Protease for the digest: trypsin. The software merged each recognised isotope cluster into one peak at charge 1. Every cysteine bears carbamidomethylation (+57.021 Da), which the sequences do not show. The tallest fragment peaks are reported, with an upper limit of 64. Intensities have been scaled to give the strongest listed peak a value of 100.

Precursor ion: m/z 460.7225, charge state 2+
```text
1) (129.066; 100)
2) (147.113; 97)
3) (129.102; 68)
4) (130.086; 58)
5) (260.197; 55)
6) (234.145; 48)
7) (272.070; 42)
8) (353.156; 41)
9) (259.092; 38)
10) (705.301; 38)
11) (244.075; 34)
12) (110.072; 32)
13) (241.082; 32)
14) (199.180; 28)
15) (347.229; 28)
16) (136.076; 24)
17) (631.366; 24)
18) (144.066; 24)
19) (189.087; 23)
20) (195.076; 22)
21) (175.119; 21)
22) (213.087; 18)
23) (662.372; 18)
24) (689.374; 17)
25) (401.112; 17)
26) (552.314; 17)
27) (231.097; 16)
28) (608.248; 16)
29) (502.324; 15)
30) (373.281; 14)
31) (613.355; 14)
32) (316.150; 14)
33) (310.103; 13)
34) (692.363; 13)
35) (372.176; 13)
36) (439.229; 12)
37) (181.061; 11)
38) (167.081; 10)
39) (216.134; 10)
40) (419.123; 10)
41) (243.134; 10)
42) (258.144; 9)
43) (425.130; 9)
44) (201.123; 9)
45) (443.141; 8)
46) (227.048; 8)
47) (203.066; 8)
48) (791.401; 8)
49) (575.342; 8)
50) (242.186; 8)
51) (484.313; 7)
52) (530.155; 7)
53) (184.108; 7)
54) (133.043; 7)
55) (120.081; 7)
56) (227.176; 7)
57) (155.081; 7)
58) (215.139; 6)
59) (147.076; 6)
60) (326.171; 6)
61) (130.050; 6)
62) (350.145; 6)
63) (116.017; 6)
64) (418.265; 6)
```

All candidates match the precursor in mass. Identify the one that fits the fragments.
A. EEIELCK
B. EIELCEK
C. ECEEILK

C
How many b and y ions does each candidate match? 4 for A, 4 for B and 7 for C.

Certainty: near certain, 99%
What each peak is:
* 147.113 = y1
* 260.197 = y2
* 373.281 = y3
* 502.324 = y4
* 631.366 = y5
* 791.401 = y6
* 419.123 = b3
* 129.102 = y1-H2O
* 130.086 = y1-NH3
* 242.186 = y2-H2O
* 484.313 = y4-H2O
* 613.355 = y5-H2O
* 272.070 = b2-H2O
* 401.112 = b3-H2O
* 530.155 = b4-H2O
* 372.176 = int EEI
* 133.043 = C(cam) immonium